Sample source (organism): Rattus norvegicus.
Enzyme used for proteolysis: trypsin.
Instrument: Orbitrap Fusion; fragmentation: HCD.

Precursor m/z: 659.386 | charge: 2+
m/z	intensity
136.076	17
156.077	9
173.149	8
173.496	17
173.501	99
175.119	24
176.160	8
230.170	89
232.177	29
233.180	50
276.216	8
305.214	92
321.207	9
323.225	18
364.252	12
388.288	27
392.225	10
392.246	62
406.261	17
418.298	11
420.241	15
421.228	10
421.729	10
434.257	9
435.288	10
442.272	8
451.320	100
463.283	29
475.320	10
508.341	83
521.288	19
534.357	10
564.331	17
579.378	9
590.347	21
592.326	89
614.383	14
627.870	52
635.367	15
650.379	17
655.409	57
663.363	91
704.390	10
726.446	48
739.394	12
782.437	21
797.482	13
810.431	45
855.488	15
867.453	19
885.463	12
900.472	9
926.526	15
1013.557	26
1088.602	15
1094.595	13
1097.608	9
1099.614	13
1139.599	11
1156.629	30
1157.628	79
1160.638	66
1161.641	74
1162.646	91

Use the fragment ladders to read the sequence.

The precursor has m/z 659.386 and charge 2+, which gives a neutral mass of 1316.757 Da.

y series, read from the C-terminus, beginning at water plus a proton (19.018):
y1 451.320: +432.302 = K(+304.21)
y2 508.341: +57.021 = G
y3 655.409: +147.068 = F
y4 726.446: +71.037 = A
y5 855.488: +129.042 = E
y6 926.526: +71.038 = A
Step from the last y ion to MH+: 391.24 = S with the terminal +304.21

Take a proton (1.007) as the start and read the b series from the N-terminus:
b1 392.246: +391.239 = S with the terminal +304.21
b2 463.283: +71.037 = A
b3 592.326: +129.043 = E
b4 663.363: +71.037 = A
b5 810.431: +147.068 = F
b6 867.453: +57.022 = G
MH+ minus water minus the last b ion: 432.30 = K(+304.21)

The peptide comes out as (tmtpro)-SAEAFGK(tmtpro), calculated mass 1316.759 Da.

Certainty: almost certain
Fragment ions:
305.214: whole tag
364.252: a1
392.246: b1
435.288: a2
451.320: y1
463.283: b2
508.341: y2
564.331: a3
592.326: b3
635.367: a4
650.379: prec-H2O(2+)
655.409: y3
663.363: b4
726.446: y4
782.437: a5
810.431: b5
855.488: y5
867.453: b6
926.526: y6